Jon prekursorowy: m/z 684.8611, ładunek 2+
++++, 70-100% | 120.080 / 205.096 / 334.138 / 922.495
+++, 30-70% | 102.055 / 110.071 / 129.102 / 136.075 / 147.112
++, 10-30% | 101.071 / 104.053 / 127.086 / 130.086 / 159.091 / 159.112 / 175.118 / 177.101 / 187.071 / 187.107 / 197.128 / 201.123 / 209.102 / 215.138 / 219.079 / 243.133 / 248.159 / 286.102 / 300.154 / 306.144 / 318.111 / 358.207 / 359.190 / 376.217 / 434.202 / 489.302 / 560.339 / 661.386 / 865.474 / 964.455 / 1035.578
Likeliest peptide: FGELGGFTAIQTK
Confidence: 0.99
Modifications: none; Formula: C63H97N15O19; Source protein: Ubiquitin carboxyl-terminal hydrolase 24 (usp24, A0A671UTA1); Taxon: Sparus aurata; Precursor neutral mass: 1367.708 Da; Order not shown by the fragments: F1-G2, G6-F7
Fragment ions:
mz,ion
101.071,imm Q
102.055,imm E
120.080,imm F
129.102,y1-H2O
130.086,y1-NH3
147.112,y1
177.101,a2
187.071,internal GE
205.096,b2
215.138,internal EL-CO
243.133,internal EL
248.159,y2
300.154,internal GEL
306.144,a3
334.138,b3
358.207,y3-H2O
359.190,y3-NH3
376.217,y3
489.302,y4
560.339,y5
661.386,y6
865.474,y8
922.495,y9
1035.578,y10

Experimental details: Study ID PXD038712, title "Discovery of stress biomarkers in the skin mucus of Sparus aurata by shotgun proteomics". The sample material stems from Sparus aurata. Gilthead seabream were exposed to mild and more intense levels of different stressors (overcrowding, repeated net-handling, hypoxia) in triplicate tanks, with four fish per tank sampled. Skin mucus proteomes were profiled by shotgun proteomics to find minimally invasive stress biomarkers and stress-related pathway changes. Sample conditions: material: skin mucus; treatment: hypoxia. Protease for the digest: trypsin. The data come from Q Exactive.